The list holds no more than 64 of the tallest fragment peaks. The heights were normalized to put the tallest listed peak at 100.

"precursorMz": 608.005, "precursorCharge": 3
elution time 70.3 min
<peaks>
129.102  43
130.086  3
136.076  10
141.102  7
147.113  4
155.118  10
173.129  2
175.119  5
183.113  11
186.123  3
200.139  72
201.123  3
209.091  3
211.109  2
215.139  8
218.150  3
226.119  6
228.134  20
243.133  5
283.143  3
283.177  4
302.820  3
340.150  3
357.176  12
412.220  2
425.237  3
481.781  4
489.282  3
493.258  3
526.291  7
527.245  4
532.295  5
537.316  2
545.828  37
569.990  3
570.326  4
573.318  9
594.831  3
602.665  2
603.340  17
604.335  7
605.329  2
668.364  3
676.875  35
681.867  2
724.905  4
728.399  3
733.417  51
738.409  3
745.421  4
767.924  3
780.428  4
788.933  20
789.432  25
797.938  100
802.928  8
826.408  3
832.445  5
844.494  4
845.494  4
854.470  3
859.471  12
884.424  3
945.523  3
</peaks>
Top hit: NIELFDKLSLRFNGR (very high, 99%)
Modifications: none
Monoisotopic mass: 1820.9897 Da
Bonds covered: 9 of 14
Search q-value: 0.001
Precursor neutral mass: 1820.993 Da
Order taken from the database: S9-G14
Annotation: 175.119 y1, 425.237 y7^2+, 481.781 y8^2+, 545.828 y9^2+, 603.340 y10^2+, 676.875 y11^2+, 733.417 y12^2+, 489.282 y12^3+, 797.938 y13^2+, 532.295 y13^3+, 569.990 y14^3+, 228.134 b2, 357.176 b3, 832.445 y7-NH3, 945.523 y8-NH3, 537.316 y9-NH3^2+, 594.831 y10-NH3^2+, 668.364 y11-NH3^2+, 724.905 y12-NH3^2+, 788.933 y13-H2O^2+, 789.432 y13-NH3^2+, 211.109 b2-NH3, 340.150 b3-NH3, 200.139 a2, 173.129 int. LS-CO, 183.113 int. LS-H2O, 201.123 int. LS, 215.139 int. IE-CO, 243.133 int. IE, 570.326 y14^3+ isotope

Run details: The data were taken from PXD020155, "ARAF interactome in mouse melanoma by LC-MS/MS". Species sampled: Mus musculus. Conditions of this sample: strain: NRAS-mutated mouse melanoma cells; material: cultured melanoma cells; medium: HAM F-12 with 10% fetal bovine serum; extract: anti-ARAF immunoprecipitation, on-bead tryptic digest. Peptides were generated by digestion with trypsin. The instrument in this experiment was Q Exactive HF-X; ions were fragmented by HCD.